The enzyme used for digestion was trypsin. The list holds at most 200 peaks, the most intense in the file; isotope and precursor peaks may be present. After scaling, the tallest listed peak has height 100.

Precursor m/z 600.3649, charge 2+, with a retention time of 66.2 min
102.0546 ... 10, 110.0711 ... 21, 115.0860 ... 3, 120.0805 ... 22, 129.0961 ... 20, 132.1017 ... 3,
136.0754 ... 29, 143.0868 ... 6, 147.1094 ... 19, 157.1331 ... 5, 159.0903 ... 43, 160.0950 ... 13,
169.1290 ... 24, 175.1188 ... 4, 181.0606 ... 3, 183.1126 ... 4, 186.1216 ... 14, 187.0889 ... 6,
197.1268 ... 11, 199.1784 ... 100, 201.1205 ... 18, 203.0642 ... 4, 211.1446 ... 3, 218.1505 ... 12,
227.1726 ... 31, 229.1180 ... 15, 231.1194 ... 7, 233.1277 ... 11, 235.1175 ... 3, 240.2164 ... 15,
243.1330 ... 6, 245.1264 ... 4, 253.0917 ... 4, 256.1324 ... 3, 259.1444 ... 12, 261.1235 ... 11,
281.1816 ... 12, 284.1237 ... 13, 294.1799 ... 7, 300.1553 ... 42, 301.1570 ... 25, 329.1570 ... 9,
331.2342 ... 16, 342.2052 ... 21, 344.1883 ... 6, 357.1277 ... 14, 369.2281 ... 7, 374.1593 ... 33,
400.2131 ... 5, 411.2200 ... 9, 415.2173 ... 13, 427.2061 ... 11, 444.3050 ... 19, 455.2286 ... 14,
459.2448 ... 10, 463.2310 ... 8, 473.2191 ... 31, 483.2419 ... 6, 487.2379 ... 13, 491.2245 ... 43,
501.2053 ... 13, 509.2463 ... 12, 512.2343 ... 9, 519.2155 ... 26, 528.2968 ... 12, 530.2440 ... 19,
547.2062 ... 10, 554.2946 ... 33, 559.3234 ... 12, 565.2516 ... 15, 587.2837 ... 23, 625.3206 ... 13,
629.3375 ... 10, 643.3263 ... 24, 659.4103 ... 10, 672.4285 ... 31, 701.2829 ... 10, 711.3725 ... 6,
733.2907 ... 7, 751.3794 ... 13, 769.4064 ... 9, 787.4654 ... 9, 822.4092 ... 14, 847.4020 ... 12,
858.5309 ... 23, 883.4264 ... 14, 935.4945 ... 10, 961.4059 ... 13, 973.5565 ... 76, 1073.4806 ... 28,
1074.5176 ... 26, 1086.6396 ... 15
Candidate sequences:
* LLDSVIDIIAK, probability 0.99
Theoretical neutral mass: 1198.7173 Da
Backbone bonds with an ion: 6 of 10
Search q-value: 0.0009
Observed mass: 1198.715 Da
Order not shown by the fragments: S4-V5, I6-I8, A10-K11
Assigned peaks:
199.1784  a2
201.1205  y2-17
218.1505  y2
227.1726  b2
331.2342  y3
342.2052  b3
411.2200  b4-18
415.2173  internal-LDSV
528.2968  b5
672.4285  y6
858.5309  y8
973.5565  y9
1086.6396  y10